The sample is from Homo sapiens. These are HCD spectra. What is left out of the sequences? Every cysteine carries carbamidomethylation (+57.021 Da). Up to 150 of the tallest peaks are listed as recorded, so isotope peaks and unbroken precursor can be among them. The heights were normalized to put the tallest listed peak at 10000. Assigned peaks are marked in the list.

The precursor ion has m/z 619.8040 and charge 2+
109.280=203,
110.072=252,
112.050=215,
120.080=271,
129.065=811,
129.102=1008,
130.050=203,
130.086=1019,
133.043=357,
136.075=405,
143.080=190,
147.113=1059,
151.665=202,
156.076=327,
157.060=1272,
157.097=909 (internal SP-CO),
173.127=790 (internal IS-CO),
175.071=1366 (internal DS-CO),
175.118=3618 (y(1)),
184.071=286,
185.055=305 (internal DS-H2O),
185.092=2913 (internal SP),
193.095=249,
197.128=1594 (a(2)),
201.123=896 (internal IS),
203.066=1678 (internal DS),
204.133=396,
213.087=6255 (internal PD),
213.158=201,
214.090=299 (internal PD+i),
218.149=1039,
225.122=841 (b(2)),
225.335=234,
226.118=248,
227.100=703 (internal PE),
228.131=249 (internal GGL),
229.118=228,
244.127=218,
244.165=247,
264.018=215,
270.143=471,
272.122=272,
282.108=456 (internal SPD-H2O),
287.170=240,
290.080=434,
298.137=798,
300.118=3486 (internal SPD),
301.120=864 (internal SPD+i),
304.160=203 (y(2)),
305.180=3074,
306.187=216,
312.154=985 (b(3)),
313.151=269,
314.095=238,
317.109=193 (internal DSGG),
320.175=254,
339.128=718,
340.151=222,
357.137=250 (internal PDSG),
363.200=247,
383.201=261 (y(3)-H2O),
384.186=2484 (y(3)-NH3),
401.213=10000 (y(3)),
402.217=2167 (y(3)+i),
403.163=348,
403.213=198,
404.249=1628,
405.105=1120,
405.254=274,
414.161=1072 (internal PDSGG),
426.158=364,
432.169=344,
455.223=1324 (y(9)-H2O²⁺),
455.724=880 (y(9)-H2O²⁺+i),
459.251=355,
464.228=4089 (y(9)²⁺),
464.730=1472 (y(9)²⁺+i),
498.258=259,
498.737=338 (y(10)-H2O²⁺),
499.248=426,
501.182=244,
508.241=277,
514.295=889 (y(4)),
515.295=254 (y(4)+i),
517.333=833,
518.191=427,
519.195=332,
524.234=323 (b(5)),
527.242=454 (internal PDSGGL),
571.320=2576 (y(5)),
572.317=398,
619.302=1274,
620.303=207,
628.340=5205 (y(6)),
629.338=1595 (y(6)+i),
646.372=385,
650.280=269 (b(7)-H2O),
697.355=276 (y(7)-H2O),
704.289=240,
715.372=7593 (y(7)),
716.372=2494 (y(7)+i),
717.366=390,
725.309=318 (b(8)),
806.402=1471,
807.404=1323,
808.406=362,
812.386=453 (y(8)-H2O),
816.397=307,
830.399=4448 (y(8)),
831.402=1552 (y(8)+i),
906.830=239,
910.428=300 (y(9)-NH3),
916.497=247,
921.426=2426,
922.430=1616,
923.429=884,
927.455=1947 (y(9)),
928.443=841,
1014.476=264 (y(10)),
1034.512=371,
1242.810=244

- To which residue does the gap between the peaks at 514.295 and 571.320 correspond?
  Gap 57.025: glycine (G), residue mass 57.021.

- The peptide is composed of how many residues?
  Residues: 12.

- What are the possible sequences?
  #1 (pyro)-QISPDSGGLPER, probability 0.99